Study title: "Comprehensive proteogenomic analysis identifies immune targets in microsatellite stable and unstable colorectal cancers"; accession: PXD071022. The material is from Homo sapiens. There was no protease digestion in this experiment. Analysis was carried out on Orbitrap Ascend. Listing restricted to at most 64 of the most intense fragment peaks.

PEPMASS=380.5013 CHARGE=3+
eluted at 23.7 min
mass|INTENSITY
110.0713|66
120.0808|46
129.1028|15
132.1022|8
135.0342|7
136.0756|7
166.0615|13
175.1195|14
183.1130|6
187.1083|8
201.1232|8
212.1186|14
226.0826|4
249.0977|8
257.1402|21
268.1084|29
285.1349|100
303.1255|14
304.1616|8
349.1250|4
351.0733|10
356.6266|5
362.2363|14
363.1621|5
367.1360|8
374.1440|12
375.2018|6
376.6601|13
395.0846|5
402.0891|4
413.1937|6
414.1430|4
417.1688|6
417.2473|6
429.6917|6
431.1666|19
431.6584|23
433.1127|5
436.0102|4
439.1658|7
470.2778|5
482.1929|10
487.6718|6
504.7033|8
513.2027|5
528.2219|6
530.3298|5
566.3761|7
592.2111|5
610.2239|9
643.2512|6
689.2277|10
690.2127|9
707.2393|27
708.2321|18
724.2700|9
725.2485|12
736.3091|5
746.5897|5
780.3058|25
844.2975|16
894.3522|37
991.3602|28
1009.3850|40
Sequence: FHQDDHNNL
Confidence in the match: 99%
PTMs: none | Cleavages seen: 7 of 8 | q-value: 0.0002 | Source protein: Basic helix-loop-helix ARNT-like protein 2 (BMAL2, Q8WYA1) | Residues: 408-416 | Organism: Homo sapiens | Stretches of unproven order: F1-H2
Peak identities:
| m/z | ion |
|---|---|
| 110.0713 | Imm-H |
| 120.0808 | Imm-F |
| 132.1022 | y1 |
| 257.1402 | a2 |
| 285.1349 | b2 |
| 367.1360 | int(DHN) |
| 413.1937 | b3 |
| 439.1658 | b7-NH3++ |
| 504.7033 | b8++ |
| 528.2219 | b4 |
| 643.2512 | b5 |
| 780.3058 | b6 |
| 894.3522 | b7 |
| 991.3602 | b8-NH3 |